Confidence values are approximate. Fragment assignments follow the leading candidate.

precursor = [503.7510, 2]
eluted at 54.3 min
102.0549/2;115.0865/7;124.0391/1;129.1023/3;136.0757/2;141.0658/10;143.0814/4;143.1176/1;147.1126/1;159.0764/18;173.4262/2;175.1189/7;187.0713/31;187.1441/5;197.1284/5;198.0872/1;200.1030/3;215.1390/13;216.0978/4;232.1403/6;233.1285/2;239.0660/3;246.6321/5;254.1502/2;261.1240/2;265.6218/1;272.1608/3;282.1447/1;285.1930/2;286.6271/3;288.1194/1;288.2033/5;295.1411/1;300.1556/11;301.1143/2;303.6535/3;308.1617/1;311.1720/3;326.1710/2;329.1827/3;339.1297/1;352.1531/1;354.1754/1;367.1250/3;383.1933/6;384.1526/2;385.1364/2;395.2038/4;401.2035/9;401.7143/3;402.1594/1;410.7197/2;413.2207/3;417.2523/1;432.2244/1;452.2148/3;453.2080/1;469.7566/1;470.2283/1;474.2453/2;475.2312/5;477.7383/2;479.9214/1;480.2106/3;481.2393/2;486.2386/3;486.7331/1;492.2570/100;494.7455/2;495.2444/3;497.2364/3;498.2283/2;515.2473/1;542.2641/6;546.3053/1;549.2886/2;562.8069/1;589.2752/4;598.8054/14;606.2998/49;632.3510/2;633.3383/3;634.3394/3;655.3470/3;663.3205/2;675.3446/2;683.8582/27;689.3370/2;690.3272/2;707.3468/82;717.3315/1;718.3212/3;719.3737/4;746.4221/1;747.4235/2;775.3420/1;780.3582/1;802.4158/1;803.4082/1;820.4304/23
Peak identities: 175.1189 = y1; 232.1403 = y2; 395.2038 = y3; 492.2570 = y4; 246.6321 = y4 2+; 606.2998 = y5; 303.6535 = y5 2+; 707.3468 = y6; 354.1754 = y6 2+; 820.4304 = y7; 410.7197 = y7 2+; 187.0713 = b2; 300.1556 = b3; 401.2035 = b4; 515.2473 = b5; 474.2453 = y4-H2O; 589.2752 = y5-NH3; 295.1411 = y5-NH3 2+; 689.3370 = y6-H2O; 690.3272 = y6-NH3; 802.4158 = y7-H2O; 803.4082 = y7-NH3; 401.7143 = y7-H2O 2+; 282.1447 = b3-H2O; 383.1933 = b4-H2O; 497.2364 = b5-H2O; 159.0764 = a2; 272.1608 = a3; 494.7455 = parent-H2O 2+; 187.1441 = int IT-CO; 197.1284 = int IT-H2O; 198.0872 = int TN-H2O; 215.1390 = int IT; 216.0978 = int TN; 233.1285 = int PY-CO; 261.1240 = int PY; 311.1720 = int ITN-H2O; 329.1827 = int ITN; 102.0549 = immonium E; 136.0757 = immonium Y
Ranked matches:
1. GEITNPYGR 99%
Mods: none
Molecular formula: C43H67N13O15
Mass error: -0.5 ppm
Explained intensity: 70%
Observed mass: 1005.487 Da
Order not shown by the fragments: G1-E2

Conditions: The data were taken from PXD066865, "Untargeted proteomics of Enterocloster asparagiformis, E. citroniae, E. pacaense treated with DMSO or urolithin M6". Recorded for this sample: material: cell lysate; treatment: vehicle (DMSO); time: 4 h. Enzyme: trypsin. Acquisition instrument: Orbitrap Fusion.